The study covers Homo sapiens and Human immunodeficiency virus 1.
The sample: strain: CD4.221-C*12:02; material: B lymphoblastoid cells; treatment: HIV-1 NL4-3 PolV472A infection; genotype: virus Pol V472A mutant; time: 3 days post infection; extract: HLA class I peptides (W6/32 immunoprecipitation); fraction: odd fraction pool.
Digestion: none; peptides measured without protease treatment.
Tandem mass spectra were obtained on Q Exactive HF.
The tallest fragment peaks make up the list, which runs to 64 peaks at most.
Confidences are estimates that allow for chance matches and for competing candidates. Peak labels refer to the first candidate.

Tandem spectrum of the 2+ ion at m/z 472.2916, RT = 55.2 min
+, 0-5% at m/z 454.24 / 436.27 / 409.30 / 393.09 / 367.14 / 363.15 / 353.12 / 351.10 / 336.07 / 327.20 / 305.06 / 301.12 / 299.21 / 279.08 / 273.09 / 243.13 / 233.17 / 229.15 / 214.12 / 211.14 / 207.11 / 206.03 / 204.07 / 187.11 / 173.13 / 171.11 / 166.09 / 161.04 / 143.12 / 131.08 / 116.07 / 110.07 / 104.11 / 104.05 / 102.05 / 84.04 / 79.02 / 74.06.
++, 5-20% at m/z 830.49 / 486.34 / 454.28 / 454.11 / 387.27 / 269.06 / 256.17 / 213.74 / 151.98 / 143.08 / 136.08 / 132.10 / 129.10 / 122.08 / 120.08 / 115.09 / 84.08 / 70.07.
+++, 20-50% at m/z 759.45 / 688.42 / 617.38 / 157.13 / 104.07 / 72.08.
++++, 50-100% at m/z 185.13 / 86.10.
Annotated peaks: V immonium (72.08); L/I immonium (86.10); M immonium (104.05); internal-AA-CO (115.09); y1 (132.10); internal-AA (143.08); a2 (157.13); b2 (185.13); internal-AAA (214.12); b3 (256.17); a4 (299.21); b4 (327.20); y3 (387.27); y4 (486.34); y5 (617.38); y6 (688.42); y7 (759.45); y8 (830.49)
Peptide: LAAAMVRVL (0.99)
Chemical formula: C42H78N12O10S; Calculated monoisotopic mass: 942.5685 Da; Share of listed intensity explained: 64%; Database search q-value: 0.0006; Taxon: Homo sapiens; Residues whose order the peaks leave open: R7-V8